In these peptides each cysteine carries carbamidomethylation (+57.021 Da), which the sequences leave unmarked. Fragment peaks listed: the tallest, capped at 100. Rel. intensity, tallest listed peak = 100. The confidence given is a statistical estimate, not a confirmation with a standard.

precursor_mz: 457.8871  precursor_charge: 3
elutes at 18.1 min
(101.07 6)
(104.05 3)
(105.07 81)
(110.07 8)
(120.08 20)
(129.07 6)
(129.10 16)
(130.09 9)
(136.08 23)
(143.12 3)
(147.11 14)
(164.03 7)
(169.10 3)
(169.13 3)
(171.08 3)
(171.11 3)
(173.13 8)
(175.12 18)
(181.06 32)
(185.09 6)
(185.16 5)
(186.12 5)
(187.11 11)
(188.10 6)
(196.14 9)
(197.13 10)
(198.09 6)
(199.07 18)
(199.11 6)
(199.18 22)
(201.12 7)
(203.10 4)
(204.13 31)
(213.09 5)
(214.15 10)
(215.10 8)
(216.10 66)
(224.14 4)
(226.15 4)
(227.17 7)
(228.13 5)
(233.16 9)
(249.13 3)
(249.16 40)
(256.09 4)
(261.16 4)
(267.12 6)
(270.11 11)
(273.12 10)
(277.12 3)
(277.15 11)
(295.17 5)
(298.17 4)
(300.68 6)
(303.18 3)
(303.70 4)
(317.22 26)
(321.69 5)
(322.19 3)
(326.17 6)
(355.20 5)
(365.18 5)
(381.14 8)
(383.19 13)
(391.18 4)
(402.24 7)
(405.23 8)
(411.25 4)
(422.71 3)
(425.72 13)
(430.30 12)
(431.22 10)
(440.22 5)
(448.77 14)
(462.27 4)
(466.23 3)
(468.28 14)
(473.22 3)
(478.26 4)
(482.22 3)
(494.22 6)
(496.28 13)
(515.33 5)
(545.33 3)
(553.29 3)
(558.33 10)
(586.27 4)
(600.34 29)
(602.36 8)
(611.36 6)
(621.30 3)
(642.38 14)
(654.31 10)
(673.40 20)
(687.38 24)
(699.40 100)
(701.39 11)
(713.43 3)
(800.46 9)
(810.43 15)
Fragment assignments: y1 = 175.12, immonium H = 110.07, a2 = 173.13, b2 = 201.12, y9+++ = 391.18, b3 = 298.17, y9++ = 586.27, y7++ = 473.22
Top candidate: ISPECCHLISR (70%)
Apparently also in the isolation window: QIASLVQR (2+), giving y2 = 303.18, y3 = 402.24, y4 = 515.33, y5 = 602.36, y6 = 673.40

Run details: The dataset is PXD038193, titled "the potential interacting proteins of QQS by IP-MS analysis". The sample material stems from Arabidopsis thaliana. Peptides were produced with trypsin as the protease. Fragment spectra were generated by HCD and measured on LTQ.